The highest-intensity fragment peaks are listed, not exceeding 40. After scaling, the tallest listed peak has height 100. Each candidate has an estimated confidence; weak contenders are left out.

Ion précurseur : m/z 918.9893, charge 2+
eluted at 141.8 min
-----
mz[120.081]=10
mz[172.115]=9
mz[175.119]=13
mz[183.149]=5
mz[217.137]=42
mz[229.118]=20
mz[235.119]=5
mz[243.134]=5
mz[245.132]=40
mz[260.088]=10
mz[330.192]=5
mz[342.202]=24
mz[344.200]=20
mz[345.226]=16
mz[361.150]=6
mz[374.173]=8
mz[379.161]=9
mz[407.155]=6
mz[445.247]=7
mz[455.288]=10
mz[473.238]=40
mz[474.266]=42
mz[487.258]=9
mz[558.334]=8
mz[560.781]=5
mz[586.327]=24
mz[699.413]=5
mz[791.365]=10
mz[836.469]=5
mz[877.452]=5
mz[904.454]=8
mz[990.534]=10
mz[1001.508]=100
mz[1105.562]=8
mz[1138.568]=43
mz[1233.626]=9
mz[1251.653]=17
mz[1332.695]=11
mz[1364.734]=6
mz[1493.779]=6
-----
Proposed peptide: MIVELIHPIAMDEGLR - 99%
Modified residues: none
Formula: C81H137N21O23S2
Precursor mass error: +0.2 ppm
Backbone bonds with an ion: 11 of 15
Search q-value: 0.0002
Protein match: Elongation factor Tu (tufB, B4F1I0)
Location: 359-374
Cleavage: one end was not made by the enzyme
Order not fixed by the main ion series: M1-I2, A10-D12, G14-L15
Explained peaks: 175.119 -> y1, 345.226 -> y3, 474.266 -> y4, 791.365 -> y7, 904.454 -> y8, 1001.508 -> y9, 1138.568 -> y10, 1251.653 -> y11, 1364.734 -> y12, 1493.779 -> y13, 245.132 -> b2, 344.200 -> b3, 473.238 -> b4, 586.327 -> b5, 699.413 -> b6, 836.469 -> b7, 560.781 -> y10-18^2, 217.137 -> a2, 445.247 -> a4, 558.334 -> a5, 229.118 -> int. VE, 235.119 -> int. HP, 243.134 -> int. EL, 342.202 -> int. IVE, 455.288 -> int. IVEL

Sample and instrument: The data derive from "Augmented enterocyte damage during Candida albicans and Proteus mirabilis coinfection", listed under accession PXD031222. The study covers Candida albicans and Proteus mirabilis HI4320. Experimental condition: strain: HI4320; medium: KBM cell culture medium; treatment: none (unconditioned medium); time: 5 h. The digesting enzyme was trypsin. Note that the instrument was Q Exactive HF.